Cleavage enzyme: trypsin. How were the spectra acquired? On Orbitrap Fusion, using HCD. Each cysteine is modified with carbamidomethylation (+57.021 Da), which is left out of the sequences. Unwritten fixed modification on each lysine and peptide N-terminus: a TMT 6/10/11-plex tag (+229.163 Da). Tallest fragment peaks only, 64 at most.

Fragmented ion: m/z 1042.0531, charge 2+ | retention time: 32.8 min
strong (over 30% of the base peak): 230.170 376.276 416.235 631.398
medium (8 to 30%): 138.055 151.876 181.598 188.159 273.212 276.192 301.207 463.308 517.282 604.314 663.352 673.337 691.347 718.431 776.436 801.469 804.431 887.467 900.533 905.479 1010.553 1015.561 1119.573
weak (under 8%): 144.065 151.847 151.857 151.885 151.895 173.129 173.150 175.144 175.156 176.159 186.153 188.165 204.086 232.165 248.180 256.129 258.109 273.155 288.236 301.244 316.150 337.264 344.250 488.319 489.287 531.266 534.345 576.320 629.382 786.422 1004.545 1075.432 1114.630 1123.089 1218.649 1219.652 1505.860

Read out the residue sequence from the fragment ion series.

Precursor at m/z 1042.0531 and 2+, hence neutral mass 2082.092 Da.

Beginning at water plus a proton (19.018), read the y ions from the C-terminus:
y1 376.276: +357.258 = K(+229.16)
y2 463.308: +87.032 = S
y3 534.345: +71.037 = A
y4 631.398: +97.053 = P
y5 718.431: +87.033 = S
End of the y ladder to MH+: 1364.67 = a gap, left open

The b series goes from the N-terminus, and its starting value is a proton (1.007):
b1 301.207: +300.200 = A with the terminal +229.16
b2 416.235: +115.028 = D
b3 517.282: +101.047 = T
b4 604.314: +87.032 = S
b5 691.347: +87.033 = S
b6 804.431: +113.084 = L/I
b7 905.479: +101.048 = T
b8 1004.545: +99.066 = V
b9 1119.573: +115.028 = D
b10 1218.649: +99.076 = V

Given the precursor mass, the b ion at 1218.649 and the y ion at 718.431 break bonds that are 147.03 apart: M(+15.99)

Peptide: ADTSSLTVDVM(+15.99)SPASK | calculated mass: 2082.092 Da. The ladders do not distinguish L from I.

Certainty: secure
Assigned peaks: 230.170 -> tag ion, 256.129 -> internal-SPA, 273.212 -> a1, 301.207 -> b1, 316.150 -> internal-TVD, 376.276 -> y1, 416.235 -> b2, 463.308 -> y2, 489.287 -> a3, 517.282 -> b3, 534.345 -> y3, 576.320 -> a4, 604.314 -> b4, 631.398 -> y4, 663.352 -> a5, 673.337 -> b5-18, 691.347 -> b5, 718.431 -> y5, 776.436 -> a6, 786.422 -> b6-18, 801.469 -> y6-64, 804.431 -> b6, 887.467 -> b7-18, 900.533 -> y7-64, 905.479 -> b7, 1004.545 -> b8, 1015.561 -> y8-64, 1114.630 -> y9-64, 1119.573 -> b9, 1218.649 -> b10, 1219.652 -> b10 iso1